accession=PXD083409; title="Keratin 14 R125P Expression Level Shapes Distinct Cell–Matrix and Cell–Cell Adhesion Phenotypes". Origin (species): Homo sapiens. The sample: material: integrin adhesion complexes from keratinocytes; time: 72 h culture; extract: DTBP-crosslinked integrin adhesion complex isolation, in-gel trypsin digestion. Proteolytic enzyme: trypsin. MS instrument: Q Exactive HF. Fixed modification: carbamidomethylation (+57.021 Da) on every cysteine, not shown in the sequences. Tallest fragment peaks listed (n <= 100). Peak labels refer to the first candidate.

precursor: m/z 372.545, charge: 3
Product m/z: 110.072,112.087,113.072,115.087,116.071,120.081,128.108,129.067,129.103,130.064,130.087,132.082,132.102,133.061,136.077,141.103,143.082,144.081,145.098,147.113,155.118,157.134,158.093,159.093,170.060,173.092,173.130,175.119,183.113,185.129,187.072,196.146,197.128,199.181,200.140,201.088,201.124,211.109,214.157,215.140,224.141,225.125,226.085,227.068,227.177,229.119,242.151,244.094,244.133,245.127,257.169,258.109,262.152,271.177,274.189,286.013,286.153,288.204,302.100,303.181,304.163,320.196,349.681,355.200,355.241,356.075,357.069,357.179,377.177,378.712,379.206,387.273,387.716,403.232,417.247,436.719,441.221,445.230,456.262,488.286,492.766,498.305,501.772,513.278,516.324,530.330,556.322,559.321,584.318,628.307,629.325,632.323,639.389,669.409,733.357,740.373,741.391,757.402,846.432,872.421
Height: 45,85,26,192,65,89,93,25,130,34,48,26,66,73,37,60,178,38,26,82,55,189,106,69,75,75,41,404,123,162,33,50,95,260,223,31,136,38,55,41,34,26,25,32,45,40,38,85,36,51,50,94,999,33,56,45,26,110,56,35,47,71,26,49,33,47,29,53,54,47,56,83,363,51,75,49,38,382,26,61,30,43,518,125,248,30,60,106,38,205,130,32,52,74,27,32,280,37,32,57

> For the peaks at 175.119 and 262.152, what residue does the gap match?
Observed 87.033, residue mass 87.032, matched to serine (S).

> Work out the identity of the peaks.
- y(1), 175.12
- y(2), 262.15
- y(3), 377.18
- y(6)++, 387.72
- y(7)++, 445.23
- y(8)++, 501.77
- b(2), 227.18
- y(1)-NH3, 158.09
- y(2)-NH3, 245.13
- y(6)-NH3, 757.40
- y(6)-H2O++, 378.71
- y(6)-NH3++, 379.21
- y(7)-NH3, 872.42
- y(7)-NH3++, 436.72
- y(8)-H2O++, 492.77
- a(2), 199.18
- LDQ internal, 357.18
- DQLR internal, 513.28
- immonium R-NH3, 112.09

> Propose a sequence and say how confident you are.
LLDQLRDSR
ID confidence: very high

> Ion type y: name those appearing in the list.
y1, y2, y3, y6, y7 and y8.

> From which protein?
Laminin subunit beta-3 (LAMB3, Q13751), residues 738 to 746.

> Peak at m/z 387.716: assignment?
m/z 387.716 is assigned as y(6)++, that is, the last 6 residues (QLRDSR), charge 2+.